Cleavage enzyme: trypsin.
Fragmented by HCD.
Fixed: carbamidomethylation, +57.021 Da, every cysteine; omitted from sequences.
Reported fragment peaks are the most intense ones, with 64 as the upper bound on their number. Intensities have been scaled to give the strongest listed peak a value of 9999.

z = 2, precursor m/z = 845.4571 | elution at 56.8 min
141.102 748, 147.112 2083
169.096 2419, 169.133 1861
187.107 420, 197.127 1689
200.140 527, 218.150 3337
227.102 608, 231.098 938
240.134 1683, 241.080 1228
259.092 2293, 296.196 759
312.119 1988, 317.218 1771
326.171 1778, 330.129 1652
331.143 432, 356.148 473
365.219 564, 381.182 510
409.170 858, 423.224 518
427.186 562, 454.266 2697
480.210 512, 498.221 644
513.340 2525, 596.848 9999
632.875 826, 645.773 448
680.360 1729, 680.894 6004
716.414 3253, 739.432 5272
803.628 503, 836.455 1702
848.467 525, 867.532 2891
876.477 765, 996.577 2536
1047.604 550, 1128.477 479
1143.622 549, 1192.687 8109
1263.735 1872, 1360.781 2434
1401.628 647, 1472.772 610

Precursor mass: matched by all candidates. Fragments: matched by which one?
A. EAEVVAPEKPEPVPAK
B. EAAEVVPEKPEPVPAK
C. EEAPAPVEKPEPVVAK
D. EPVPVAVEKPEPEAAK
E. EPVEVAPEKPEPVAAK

EEAPAPVEKPEPVVAK, labeled C.

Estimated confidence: near certain, 99%
Ions assigned:
147.112,y1
218.150,y2
317.218,y3
513.340,y5
739.432,y7
867.532,y8
996.577,y9
1192.687,y11
596.848,y11^2+
1263.735,y12
1360.781,y13
680.894,y13^2+
716.414,y14^2+
259.092,b2
330.129,b3
427.186,b4
498.221,b5
1472.772,b14
200.140,y2-18
241.080,b2-18
312.119,b3-18
409.170,b4-18
480.210,b5-18
231.098,a2
836.455,parent-18^2+
141.102,internal AP-28
169.096,internal AP
169.133,internal PV-28
197.127,internal PV
227.102,internal PE
240.134,internal APA
296.196,internal PVV
326.171,internal PVE
365.219,internal PAPV
423.224,internal PEPV
454.266,internal PVEK
680.360,internal PVEKPE